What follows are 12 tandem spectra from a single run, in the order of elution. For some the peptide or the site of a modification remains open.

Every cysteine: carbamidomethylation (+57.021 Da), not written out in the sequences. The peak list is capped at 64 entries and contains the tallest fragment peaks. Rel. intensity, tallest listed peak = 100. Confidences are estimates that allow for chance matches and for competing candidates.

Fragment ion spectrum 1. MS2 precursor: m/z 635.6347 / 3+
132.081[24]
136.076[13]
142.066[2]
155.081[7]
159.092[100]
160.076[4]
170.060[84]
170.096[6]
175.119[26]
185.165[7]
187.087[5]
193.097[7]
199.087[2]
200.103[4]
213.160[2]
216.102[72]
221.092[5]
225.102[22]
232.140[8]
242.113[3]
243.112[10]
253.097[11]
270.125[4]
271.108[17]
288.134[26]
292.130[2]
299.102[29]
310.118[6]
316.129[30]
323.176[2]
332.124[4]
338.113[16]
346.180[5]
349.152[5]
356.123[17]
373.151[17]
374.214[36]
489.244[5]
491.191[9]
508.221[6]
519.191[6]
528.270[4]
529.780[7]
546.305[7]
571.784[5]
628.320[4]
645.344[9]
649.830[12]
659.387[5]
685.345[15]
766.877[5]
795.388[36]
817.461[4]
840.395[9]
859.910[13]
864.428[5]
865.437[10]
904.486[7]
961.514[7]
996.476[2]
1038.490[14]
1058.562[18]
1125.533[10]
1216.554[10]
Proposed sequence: WEGYAGVSPTPDRDQAR
Probability: 99%
Error: +0.5 ppm | Backbone bonds with an ion: 11 of 16
Fragment ions: imm W (159.092), y15++ (795.388), y3 (374.214), b2 (316.129), a2 (288.134), y1 (175.119), b3 (373.151), y13++ (685.345), y9-NH3 (1038.490), imm Y (136.076), y16++ (859.910), y12++ (649.830), y10-NH3 (1125.533), y5 (645.344), y7-NH3 (840.395), int(GY-CO) (193.097), y14++ (766.877), int(GY) (221.092), y10++ (571.784), y4 (489.244), int(GYAG) (349.152), int(QA) (200.103), y5-NH3 (628.320), y9++ (528.270), y5++ (323.176), int(GYA) (292.130)
Likely also present: LVPGSGTITVNGR [z=2] - b2 (213.160), y2 (232.140), y6 (659.387), y9 (904.486), y10 (961.514), y11 (1058.562)

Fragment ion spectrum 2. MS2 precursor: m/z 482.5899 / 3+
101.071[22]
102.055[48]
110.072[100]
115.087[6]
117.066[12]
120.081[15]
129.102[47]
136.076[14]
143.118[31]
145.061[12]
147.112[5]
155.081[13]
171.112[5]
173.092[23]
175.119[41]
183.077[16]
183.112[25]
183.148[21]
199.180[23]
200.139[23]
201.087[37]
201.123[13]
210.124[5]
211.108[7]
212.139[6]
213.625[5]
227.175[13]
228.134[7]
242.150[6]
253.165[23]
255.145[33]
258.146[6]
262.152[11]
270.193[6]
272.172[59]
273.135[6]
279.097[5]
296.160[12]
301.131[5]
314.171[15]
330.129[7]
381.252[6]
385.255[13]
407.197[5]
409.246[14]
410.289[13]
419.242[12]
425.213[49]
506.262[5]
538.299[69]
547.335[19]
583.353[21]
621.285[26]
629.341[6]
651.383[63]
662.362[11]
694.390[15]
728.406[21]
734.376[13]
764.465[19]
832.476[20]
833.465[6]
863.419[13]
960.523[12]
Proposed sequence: KYDVDLETPLPR
Probability: 90%
Error: -5.7 ppm | Backbone bonds with an ion: 8 of 11
Fragment ions: y2 (272.172), imm E (102.055), y1 (175.119), y2-NH3 (255.145), b5 (621.285), y5 (583.353), y6-H2O (694.390), int(TPLP) (409.246), imm Y (136.076), b7 (863.419), b6 (734.376), y3 (385.255), int(DVD) (330.129), b3 (407.197), b4 (506.262)
Likely also present: EAILLYSR [z=2] - b2 (201.087), y2 (262.152), b3 (314.171), y3 (425.213), y4 (538.299), y5 (651.383), y6 (764.465)

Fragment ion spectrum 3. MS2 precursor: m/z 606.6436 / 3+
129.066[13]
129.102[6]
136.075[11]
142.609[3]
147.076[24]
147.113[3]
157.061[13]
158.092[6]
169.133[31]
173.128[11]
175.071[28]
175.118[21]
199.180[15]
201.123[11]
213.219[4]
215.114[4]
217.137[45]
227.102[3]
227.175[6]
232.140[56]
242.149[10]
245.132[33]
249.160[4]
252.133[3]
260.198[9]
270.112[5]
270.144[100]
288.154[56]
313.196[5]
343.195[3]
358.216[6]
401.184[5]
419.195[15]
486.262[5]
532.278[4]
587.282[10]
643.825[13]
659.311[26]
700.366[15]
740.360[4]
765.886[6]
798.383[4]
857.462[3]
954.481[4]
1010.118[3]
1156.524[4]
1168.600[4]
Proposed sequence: SSLMLLSDGVRPSNEGR
Probability: 99%
Error: -0.6 ppm | Backbone bonds with an ion: 8 of 16
Fragment ions: b3-H2O (270.144), b3 (288.154), y2 (232.140), int(LM-CO) (217.137), int(LM) (245.132), b2 (175.071), y6 (659.311), a2 (147.076), y1 (175.118), y13++ (700.366), int(LL-CO) (199.180), b4 (419.195), y12++ (643.825), b2-H2O (157.061), int(SL) (201.123), int(SL-CO) (173.128), y11++ (587.282), y1-NH3 (158.092), int(LL) (227.175), int(LML) (358.216), y14++ (765.886), int(GVR) (313.196), b4-H2O (401.184), y9-NH3 (954.481), y2-NH3 (215.114), y7-NH3 (798.383), y11-NH3 (1156.524), b5 (532.278)

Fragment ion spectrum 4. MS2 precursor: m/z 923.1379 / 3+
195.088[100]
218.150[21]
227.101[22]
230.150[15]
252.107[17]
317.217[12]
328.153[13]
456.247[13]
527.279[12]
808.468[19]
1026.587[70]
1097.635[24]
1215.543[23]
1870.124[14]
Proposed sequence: GHGAM[Oxidation]IAAEFVDPETKAPNAALTAAVAK
Probability: 90%
Error: -3.3 ppm | Backbone bonds with an ion: 8 of 27
Fragment ions: b2 (195.088), y11 (1026.587), y12 (1097.635), b12 (1215.543), int(PE) (227.101), y2 (218.150), b3 (252.107), y5++ (230.150), int(PETK) (456.247), y3 (317.217), int(PETKA) (527.279)

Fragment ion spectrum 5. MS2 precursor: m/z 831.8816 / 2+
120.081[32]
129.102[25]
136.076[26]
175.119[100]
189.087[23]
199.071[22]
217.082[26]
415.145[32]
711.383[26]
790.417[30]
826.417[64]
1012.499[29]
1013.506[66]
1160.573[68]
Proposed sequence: DTESAFWDTVAHQR
Probability: 90%
Error: +3.2 ppm | Backbone bonds with an ion: 5 of 13
Fragment ions: y1 (175.119), y7 (826.417), b4-H2O (415.145), imm F (120.081), y8 (1012.499), b2 (217.082), y6 (711.383), a2 (189.087), b2-H2O (199.071)

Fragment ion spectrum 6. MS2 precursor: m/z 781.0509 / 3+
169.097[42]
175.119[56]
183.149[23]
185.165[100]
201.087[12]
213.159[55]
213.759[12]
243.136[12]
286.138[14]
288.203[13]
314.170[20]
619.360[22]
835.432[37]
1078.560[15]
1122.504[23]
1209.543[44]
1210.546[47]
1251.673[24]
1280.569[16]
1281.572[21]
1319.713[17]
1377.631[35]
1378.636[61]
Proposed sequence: LVFTGVEAFPASGDDSEMTVLR
Probability: 90%
Error: +0.0 ppm | Backbone bonds with an ion: 9 of 21
Fragment ions: a2 (185.165), y1 (175.119), b2 (213.159), y11 M+1 (1210.546), y11 (1209.543), int(PA) (169.097), y7 (835.432), y13 (1377.631), y10 (1122.504), y5 (619.360), y12 M+1 (1281.572), y12 (1280.569), int(GVE) (286.138), y2 (288.203), int(EA) (201.087)

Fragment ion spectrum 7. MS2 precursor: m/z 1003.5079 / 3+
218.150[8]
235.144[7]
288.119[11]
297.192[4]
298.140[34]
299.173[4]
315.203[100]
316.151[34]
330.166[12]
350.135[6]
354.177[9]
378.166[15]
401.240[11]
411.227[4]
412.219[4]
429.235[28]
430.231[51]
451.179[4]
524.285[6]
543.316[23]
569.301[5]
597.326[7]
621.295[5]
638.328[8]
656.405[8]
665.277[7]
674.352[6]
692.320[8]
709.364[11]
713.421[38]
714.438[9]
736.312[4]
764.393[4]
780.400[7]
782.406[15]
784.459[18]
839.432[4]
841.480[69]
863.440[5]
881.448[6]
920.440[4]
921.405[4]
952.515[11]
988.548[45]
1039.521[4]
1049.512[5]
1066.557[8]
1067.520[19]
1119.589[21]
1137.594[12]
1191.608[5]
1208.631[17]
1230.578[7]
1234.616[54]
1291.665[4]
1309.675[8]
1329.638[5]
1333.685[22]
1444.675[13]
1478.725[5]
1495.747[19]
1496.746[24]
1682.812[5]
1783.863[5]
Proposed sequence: VGEPTGAARLANAMVGALGGDGGALTPGEAATR
Probability: 60%
Fragment ions: b16 M+1 (1496.746), b12-H2O (1119.589), b16 (1495.747), b13 (1208.631), b12 (1137.594), b10 (952.515), b16-NH3 (1478.725), b12++ (569.301), b13-NH3 (1191.608), y20-NH3 (1783.863), y15 (1329.638), b9 (839.432)

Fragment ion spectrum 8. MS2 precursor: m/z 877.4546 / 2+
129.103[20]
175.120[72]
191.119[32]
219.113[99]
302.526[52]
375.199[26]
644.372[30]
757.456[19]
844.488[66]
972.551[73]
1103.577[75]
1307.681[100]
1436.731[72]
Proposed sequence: FAVEGFMQSLAVVAER
Probability: 99%
Error: +4.4 ppm | Backbone bonds with an ion: 10 of 15
Fragment ions: y12 (1307.681), b2 (219.113), y10 (1103.577), y9 (972.551), y13 (1436.731), y1 (175.120), y8 (844.488), a2 (191.119), y6 (644.372), y3 (375.199), y7 (757.456)

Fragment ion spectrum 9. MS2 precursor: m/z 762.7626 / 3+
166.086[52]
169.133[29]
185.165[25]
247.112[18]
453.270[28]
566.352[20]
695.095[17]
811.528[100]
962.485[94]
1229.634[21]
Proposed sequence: LVGFHFFNPVAVM[Oxidation]PLIEIVK
Probability: 60%
Fragment ions: y7 (811.528), b8 (962.485), int(PLIE) (453.270), a2 (185.165), b11 (1229.634), int(PLIEI) (566.352), int(VM[Oxidation]) (247.112)

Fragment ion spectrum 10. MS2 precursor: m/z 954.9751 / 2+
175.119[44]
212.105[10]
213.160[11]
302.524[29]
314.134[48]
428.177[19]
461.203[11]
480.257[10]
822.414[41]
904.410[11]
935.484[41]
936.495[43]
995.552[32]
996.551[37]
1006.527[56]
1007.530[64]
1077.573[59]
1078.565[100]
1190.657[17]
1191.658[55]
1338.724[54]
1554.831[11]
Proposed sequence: GSNPTDFLAAIENVAYAR
Probability: 90%
Error: -1.1 ppm | Backbone bonds with an ion: 7 of 17
Fragment ions: y9 M+1 (1007.530), y10 (1077.573), y9 (1006.527), int(PTD) (314.134), y1 (175.119), y8 M+1 (936.495), y7 (822.414), y8 (935.484), int(NPTD) (428.177), y11 (1190.657), int(PTDF) (461.203), y4 (480.257)

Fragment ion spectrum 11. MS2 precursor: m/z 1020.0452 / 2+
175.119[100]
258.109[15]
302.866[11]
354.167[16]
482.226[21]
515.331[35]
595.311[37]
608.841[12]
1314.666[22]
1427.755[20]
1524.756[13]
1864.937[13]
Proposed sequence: [Gln->pyro-Glu]-QLEQLLDSLSEREAGVIR
Probability: 90%
Error: +3.1 ppm | Backbone bonds with an ion: 6 of 17
Fragment ions: y1 (175.119), b5 (595.311), y5 (515.331), y12-NH3 (1314.666), b4 (482.226), y13-NH3 (1427.755), b3 (354.167), int(EQ) (258.109), b13 (1524.756), y11++ (608.841)

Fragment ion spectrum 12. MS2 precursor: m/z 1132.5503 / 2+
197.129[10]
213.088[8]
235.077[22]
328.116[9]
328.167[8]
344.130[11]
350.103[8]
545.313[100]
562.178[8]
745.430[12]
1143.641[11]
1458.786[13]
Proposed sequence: M[Oxidation]SDPDMIDSIIDAVSIPVMAK
Probability: 90%
Error: +3.3 ppm | Backbone bonds with an ion: 7 of 20
Fragment ions: y5 (545.313), b2 (235.077), y14 (1458.786), y7 (745.430), y11 (1143.641), int(PDM) (344.130), int(PV) (197.129), int(DPD) (328.116), b3 (350.103), int(DP) (213.088), b5 (562.178)

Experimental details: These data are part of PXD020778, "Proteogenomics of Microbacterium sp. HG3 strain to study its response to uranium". This one is from Microbacterium sp. Recorded for this sample: strain: HG3. The protease used was trypsin. Acquired on Q Exactive HF.